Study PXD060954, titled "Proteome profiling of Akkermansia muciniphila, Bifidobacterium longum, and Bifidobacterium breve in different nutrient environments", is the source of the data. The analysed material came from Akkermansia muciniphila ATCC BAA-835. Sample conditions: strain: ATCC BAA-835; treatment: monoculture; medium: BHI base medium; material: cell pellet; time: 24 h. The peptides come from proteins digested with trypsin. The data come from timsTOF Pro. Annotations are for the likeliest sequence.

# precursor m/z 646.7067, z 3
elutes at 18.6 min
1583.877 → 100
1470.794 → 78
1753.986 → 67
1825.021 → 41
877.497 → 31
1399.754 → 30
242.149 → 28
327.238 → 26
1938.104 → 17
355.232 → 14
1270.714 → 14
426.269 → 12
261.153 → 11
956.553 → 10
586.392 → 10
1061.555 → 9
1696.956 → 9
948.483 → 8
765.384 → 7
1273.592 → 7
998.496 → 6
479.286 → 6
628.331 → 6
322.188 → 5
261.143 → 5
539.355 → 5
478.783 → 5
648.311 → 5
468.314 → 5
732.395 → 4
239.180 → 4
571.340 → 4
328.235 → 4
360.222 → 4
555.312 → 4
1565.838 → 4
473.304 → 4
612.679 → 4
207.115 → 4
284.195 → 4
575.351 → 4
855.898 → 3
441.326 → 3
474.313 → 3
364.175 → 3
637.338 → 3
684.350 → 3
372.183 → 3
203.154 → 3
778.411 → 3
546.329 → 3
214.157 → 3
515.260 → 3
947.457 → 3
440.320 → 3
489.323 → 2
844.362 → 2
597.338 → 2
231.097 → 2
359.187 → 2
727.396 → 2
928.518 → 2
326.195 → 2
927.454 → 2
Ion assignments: {"a3": 214.157, "b3": 242.149, "y2": 261.153, "int(GII)": 284.195, "a4": 327.238, "b4": 355.232, "y3": 360.222, "a5": 440.320, "b5": 468.314, "y4": 473.304, "y8²⁺": 478.783, "b6": 539.355, "y10²⁺": 571.340, "y5": 586.392, "int(PC[Carbamidomethyl]III)": 597.338, "y13-NH3²⁺": 727.396, "y16²⁺": 877.497, "y8": 956.553, "y11": 1270.714, "y12": 1399.754, "y13": 1470.794, "y14": 1583.877, "y15": 1696.956, "y16": 1753.986, "y17": 1825.021, "precursor": 1938.104}
Best hit: IAGIIAEEGKPC[Carbamidomethyl]IIIVNK
Est. probability: 99%
Next best: nothing close
PTMs: carbamidomethylation on C12; Calculated mass: 1937.1020 Da; Precursor error: -1.9 ppm; From protein: GTPase Der (der, B2UMV5); Organism: Akkermansia muciniphila; Stretches of unproven order: G9-K10, P11-I13, N17-K18